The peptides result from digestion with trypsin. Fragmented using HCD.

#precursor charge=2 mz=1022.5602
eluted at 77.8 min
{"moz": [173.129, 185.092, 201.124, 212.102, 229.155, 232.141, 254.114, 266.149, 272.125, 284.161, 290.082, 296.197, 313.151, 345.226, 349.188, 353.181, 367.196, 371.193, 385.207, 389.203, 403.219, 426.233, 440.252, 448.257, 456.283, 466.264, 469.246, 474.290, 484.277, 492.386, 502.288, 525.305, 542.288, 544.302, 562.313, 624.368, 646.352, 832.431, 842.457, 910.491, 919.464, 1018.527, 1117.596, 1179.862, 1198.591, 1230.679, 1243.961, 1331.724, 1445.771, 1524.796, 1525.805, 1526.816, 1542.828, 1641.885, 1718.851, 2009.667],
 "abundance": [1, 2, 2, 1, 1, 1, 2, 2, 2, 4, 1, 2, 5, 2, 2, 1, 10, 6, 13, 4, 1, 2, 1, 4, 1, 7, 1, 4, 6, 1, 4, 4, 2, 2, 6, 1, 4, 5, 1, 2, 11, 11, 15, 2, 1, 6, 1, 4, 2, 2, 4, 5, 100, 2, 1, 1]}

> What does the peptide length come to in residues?
19 residues.

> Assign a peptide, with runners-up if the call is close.
  LSTTVPNTIVVSWTAEIGR, confident, 99%

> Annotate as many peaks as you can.
  173.13 a(2)
  201.12 b(2)
  212.10 int. PN
  232.14 y(2)
  284.16 b(3)-H2O
  313.15 int. PNT
  345.23 y(3)
  371.19 int. AEIG
  385.21 b(4)-H2O
  389.20 int. STTV
  403.22 b(4)
  426.23 int. PNTI
  474.29 a(5)
  484.28 b(5)-H2O
  502.29 b(5)
  525.31 int. PNTIV
  624.37 int. PNTIVV
  646.35 y(6)
  832.43 y(7)
  910.49 b(9)-NH3
  919.46 y(8)
  1018.53 y(9)
  1117.60 y(10)
  1230.68 y(11)
  1331.72 y(12)
  1445.77 y(13)
  1524.80 y(14)-H2O
  1525.81 y(14)-NH3
  1526.82 y(14)-NH3 isotope
  1542.83 y(14)
  1641.89 y(15)

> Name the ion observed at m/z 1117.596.
Ion: y(10). m/z: 1117.596. Corresponds to the last 10 residues (VVSWTAEIGR), charge 1+.